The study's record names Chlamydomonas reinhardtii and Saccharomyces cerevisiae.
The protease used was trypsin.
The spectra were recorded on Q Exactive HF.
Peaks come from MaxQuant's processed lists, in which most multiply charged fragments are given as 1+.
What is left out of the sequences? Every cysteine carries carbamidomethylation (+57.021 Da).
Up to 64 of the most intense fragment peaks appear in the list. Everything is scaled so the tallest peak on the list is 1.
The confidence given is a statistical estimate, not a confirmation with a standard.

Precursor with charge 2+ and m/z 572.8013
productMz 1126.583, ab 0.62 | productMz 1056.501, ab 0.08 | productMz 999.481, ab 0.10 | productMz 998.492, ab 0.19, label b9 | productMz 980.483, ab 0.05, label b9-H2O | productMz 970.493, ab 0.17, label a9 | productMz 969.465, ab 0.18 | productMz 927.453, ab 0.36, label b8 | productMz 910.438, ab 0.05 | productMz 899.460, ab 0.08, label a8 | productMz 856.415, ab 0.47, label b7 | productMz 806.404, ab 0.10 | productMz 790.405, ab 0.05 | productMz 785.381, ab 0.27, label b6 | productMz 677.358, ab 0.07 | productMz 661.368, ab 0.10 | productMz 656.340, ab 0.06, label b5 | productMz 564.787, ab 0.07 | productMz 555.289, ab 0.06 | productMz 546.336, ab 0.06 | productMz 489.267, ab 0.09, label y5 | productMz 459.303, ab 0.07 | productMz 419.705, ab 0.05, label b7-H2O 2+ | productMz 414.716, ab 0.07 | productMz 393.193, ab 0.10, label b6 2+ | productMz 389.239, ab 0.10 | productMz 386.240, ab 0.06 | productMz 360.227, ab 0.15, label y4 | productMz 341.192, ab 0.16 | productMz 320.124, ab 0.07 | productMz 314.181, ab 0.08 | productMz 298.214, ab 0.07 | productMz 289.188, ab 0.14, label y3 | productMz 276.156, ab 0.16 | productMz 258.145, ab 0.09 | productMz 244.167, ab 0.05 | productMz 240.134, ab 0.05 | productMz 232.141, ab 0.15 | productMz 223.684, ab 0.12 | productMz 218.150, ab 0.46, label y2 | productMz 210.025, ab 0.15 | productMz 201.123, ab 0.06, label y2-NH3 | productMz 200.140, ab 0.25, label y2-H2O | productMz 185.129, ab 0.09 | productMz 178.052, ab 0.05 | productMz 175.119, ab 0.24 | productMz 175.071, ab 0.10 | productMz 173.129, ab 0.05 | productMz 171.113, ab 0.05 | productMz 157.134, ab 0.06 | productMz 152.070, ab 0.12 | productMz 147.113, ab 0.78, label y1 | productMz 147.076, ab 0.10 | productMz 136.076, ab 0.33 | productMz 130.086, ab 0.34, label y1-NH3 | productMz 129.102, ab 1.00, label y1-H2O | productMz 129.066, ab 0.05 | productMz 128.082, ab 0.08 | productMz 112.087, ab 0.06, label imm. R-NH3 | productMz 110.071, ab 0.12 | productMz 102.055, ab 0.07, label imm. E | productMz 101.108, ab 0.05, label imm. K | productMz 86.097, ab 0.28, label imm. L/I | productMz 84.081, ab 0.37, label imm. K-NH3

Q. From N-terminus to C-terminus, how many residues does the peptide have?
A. Its length is 10 residues.

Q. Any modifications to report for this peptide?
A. No modifications to list.

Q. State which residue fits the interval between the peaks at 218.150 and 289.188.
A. Observed 71.038, residue mass 71.037, matched to alanine (A).

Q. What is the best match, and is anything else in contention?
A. QREIEEAAAK (0.99)

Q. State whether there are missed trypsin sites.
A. 1, namely after R2.

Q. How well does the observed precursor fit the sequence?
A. Taking 572.8015 as the calculated m/z, the error equals -0.3 ppm.